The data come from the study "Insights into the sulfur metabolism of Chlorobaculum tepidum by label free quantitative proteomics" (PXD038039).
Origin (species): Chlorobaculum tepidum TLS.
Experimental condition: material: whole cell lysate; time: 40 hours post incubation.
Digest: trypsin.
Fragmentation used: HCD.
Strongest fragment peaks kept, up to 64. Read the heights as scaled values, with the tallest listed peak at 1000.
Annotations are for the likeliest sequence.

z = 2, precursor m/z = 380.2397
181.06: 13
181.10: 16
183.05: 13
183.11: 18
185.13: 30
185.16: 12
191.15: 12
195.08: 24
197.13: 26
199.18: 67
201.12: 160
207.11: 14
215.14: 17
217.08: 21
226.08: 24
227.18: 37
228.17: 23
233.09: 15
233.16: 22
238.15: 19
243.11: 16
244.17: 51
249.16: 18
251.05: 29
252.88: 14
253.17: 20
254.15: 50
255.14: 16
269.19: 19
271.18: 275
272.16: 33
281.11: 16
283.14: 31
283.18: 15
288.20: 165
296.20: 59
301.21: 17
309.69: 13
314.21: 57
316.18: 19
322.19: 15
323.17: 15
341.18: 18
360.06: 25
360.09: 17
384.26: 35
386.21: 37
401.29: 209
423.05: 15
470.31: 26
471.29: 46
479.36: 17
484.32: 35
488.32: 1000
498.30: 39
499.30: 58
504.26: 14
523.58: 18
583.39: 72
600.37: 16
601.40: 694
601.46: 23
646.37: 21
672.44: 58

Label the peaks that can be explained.
183.11 int LS-H2O, 185.13 int AL, 199.18 int IL-CO, 201.12 int LS, 227.18 int IL, 244.17 a3, 254.15 b3-H2O, 271.18 y2-NH3, 272.16 b3, 288.20 y2, 296.20 int LSI-H2O, 301.21 y5²⁺, 314.21 int LSI, 341.18 b4-H2O, 384.26 y3-NH3, 401.29 y3, 470.31 y4-H2O, 471.29 y4-NH3, 488.32 y4, 583.39 y5-H2O, 601.40 y5, 672.44 y6

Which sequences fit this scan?
  SALSILR (high)

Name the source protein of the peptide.
Glycosyl transferase (CT0548, Q8KEY4), residues 336 to 342.

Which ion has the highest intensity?
Ion: y4. m/z: 488.32. Corresponds to the last 4 residues (SILR), charge 1+.

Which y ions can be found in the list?
y2, y3, y4, y5 and y6.

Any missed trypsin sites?
The peptide contains none.